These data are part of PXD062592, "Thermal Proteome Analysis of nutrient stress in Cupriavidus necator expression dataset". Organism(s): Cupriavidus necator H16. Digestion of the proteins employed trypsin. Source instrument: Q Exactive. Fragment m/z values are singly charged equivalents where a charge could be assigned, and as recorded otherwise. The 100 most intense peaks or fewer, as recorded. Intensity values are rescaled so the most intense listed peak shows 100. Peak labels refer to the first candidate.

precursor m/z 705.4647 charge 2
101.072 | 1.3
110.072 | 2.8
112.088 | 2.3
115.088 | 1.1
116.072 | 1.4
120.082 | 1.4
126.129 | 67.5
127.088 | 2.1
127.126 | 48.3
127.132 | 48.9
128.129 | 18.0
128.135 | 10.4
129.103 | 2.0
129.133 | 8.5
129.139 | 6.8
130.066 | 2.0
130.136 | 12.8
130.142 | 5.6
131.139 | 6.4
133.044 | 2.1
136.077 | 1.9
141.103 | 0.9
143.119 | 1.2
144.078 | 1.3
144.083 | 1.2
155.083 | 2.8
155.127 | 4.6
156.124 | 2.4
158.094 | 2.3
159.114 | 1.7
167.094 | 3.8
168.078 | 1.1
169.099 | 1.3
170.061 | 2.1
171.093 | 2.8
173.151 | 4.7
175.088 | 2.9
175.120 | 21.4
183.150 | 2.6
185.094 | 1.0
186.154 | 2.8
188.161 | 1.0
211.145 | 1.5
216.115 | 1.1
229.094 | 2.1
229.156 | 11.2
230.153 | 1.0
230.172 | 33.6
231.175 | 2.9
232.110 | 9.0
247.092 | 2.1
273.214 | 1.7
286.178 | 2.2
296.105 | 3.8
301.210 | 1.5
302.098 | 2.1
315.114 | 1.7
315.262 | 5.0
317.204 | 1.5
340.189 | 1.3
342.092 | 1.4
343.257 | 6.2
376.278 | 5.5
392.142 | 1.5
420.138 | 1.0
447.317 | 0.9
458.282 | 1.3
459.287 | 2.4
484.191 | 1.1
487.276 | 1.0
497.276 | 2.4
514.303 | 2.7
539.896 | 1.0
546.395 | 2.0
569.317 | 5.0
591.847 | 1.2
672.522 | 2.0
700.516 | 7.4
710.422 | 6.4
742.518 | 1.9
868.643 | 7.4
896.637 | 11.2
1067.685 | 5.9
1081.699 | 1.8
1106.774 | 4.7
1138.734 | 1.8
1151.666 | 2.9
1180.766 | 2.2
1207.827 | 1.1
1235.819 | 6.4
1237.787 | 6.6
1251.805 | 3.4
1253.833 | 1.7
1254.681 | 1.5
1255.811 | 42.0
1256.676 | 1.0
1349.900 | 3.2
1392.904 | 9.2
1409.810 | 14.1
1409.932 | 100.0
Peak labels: 175.12 -> y1 +R | 514.30 -> y4 +PLE | 710.42 -> y6 +PV | 1067.69 -> y7 +K(tmt) | 343.26 -> b1 +(tmt)-I | 700.52 -> b2 +K(tmt) | 896.64 -> b4 +PV | 1106.77 -> b6 +PL | 1235.82 -> b7 +E | 158.09 -> y1-NH3 | 497.28 -> y4-NH3 | 315.26 -> a1 | 672.52 -> a2 | 868.64 -> a4 | 1207.83 -> a7 | 1409.93 -> precursor | 112.09 -> imm. R-NH3 | 230.17 -> cleaved tag | 126.13 -> tag reporter | 127.13 -> tag reporter | 127.13 -> tag reporter | 128.13 -> tag reporter | 128.14 -> tag reporter | 129.13 -> tag reporter | 129.14 -> tag reporter | 130.14 -> tag reporter | 130.14 -> tag reporter | 131.14 -> tag reporter | 231.18 -> cleaved tag iso1
First choice: (tmt)-IK(tmt)PVPLER
Estimated probability: 98%
Bonds covered: 5 of 7; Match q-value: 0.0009; Source protein: Fructose-bisphosphate aldolase, chromosomal (cbbAC, Q59100); Location: 332-339; Species: Cupriavidus necator; Precursor neutral mass: 1408.915 Da; Stretches of unproven order: P3-V4, P5-L6